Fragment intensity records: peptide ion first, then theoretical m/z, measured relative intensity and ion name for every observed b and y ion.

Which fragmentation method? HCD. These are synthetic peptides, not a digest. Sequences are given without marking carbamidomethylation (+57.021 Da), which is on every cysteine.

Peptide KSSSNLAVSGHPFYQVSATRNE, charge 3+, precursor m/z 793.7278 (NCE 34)
148.0604 -- 1818 = y1, 216.1343 -- 1818 = b2, 262.1034 -- 757 = y2
303.1663 -- 606 = b3, 344.6848 -- 303 = b7^2, 390.1983 -- 454 = b4
418.2045 -- 1060 = y3, 504.2412 -- 606 = b5, 519.2521 -- 1364 = y4
534.7753 -- 3939 = b11^2, 583.3016 -- 1212 = b12^2, 590.2892 -- 2424 = y5
617.3253 -- 1514 = b6, 656.3200 -- 3029 = y11^2, 656.8359 -- 4090 = b13^2
677.3213 -- 10000 = y6, 688.3624 -- 1818 = b7, 724.8495 -- 1514 = y12^2
738.3675 -- 1364 = b14^2, 753.3602 -- 606 = y13^2, 776.3897 -- 7574 = y7
787.4308 -- 1666 = b8, 796.8762 -- 1364 = y14^2, 802.3968 -- 909 = b15^2
846.4105 -- 1212 = y15^2, 851.9310 -- 454 = b16^2, 874.4629 -- 909 = b9
881.9290 -- 1818 = y16^2, 904.4483 -- 6361 = y8, 931.4843 -- 4393 = b10
938.4710 -- 1060 = y17^2, 995.4925 -- 606 = y18^2, 1039.0085 -- 606 = y19^2
1059.5399 -- 1212 = b20^2, 1067.5116 -- 8025 = y9, 1068.5432 -- 6967 = b11
1082.5245 -- 909 = y20^2, 1126.0405 -- 1364 = y21^2, 1214.5801 -- 3180 = y10
1311.6328 -- 8787 = y11

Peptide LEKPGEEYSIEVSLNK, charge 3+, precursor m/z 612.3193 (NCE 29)
147.1128 -- 700 = y1, 243.1339 -- 2800 = b2, 261.1557 -- 2800 = y2
280.6738 -- 200 = y5^2, 327.6765 -- 200 = b6^2, 371.2289 -- 300 = b3
374.2398 -- 1300 = y3, 392.1978 -- 600 = b7^2, 401.7371 -- 500 = y7^2
445.2531 -- 200 = y8^2, 461.2718 -- 4500 = y4, 473.7295 -- 700 = b8^2
517.2455 -- 800 = b9^2, 525.3031 -- 200 = b5, 526.7848 -- 100 = y9^2
560.3402 -- 5400 = y5, 573.7875 -- 200 = b10^2, 638.3088 -- 300 = b11^2
654.3457 -- 700 = b6, 689.3828 -- 10000 = y6, 732.8644 -- 1600 = y13^2
783.3883 -- 2600 = b7, 787.9011 -- 600 = b14^2, 796.9119 -- 2300 = y14^2
802.4669 -- 3201 = y7, 861.4332 -- 1200 = y15^2, 889.4989 -- 4099 = y8
946.4517 -- 1200 = b8, 1033.4836 -- 2700 = b9, 1052.5623 -- 800 = y9
1146.5677 -- 500 = b10, 1275.6104 -- 400 = b11, 1367.6689 -- 100 = y12
1464.7217 -- 200 = y13

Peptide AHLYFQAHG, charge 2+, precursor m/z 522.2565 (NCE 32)
209.1033 -- 10000 = b2, 213.0982 -- 4099 = y2, 284.1353 -- 1500 = y3
322.1874 -- 3301 = b3, 412.1939 -- 500 = y4, 484.7405 -- 100 = b8^2
485.2507 -- 600 = b4, 486.7379 -- 1700 = y8^2, 559.2623 -- 1400 = y5
632.3191 -- 400 = b5, 722.3256 -- 2800 = y6, 760.3777 -- 1300 = b6
831.4148 -- 800 = b7, 835.4097 -- 3501 = y7

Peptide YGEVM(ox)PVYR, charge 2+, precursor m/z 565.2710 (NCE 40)
175.1190 -- 3000 = y1, 221.0921 -- 4199 = b2, 267.6554 -- 100 = y4^2
338.1823 -- 1200 = y2, 350.1347 -- 2000 = b3, 437.2507 -- 600 = y3
449.2031 -- 200 = b4, 534.3035 -- 10000 = y4, 681.3389 -- 900 = y5
780.4073 -- 400 = y6, 909.4499 -- 200 = y7, 966.4713 -- 400 = y8

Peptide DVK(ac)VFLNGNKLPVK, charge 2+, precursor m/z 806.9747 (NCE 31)
147.1128 -- 1600 = y1, 215.1026 -- 800 = b2, 246.1812 -- 500 = y2
343.2340 -- 4299 = y3, 385.2082 -- 10000 = b3, 456.3181 -- 600 = y4
484.2766 -- 1899 = b4, 565.3400 -- 600 = y10^2, 584.4130 -- 200 = y5
614.8743 -- 300 = y11^2, 631.3450 -- 700 = b5, 699.9270 -- 1200 = y12^2
744.4291 -- 300 = b6, 755.4774 -- 900 = y7, 869.5203 -- 1801 = y8
982.6044 -- 2000 = y9, 1129.6729 -- 4800 = y10, 1228.7412 -- 2200 = y11
1270.7155 -- 700 = b11